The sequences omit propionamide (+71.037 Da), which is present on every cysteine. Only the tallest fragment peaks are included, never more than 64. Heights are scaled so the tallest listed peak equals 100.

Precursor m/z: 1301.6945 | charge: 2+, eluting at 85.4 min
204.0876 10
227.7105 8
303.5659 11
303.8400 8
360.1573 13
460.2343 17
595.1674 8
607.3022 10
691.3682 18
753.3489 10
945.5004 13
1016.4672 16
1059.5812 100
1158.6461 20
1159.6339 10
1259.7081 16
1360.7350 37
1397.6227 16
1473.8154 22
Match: LDMLDLSNNLLTTVPTGLWTSLGK
Probability: 90%
Chemical formula: C116H192N28O37S
Precursor error: +0.8 ppm
Matched intensity: 70%
Bond coverage: 8 of 23
Protein match: Leucine rich alpha-2-glycoprotein 1 (LRG1, A0AAA9TBW3)
Organism: Bos taurus
Precursor neutral mass: 2601.374 Da
Stretches of unproven order: L1-M3, L4-N9, P15-L18, W19-K24
What each peak is: {"b3": 360.1573, "y6": 691.3682, "y9-NH3": 945.5004, "b9": 1016.4672, "y10": 1059.5812, "y11": 1158.6461, "y12": 1259.7081, "y13": 1360.7350, "y14": 1473.8154}

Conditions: The sample under study is from Bos taurus. Sample details: strain: German Holstein; material: kidney cortex and medulla; medium: total mixed ration, 15% crude protein. Proteolysis: trypsin. Acquisition was done on Q Exactive HF.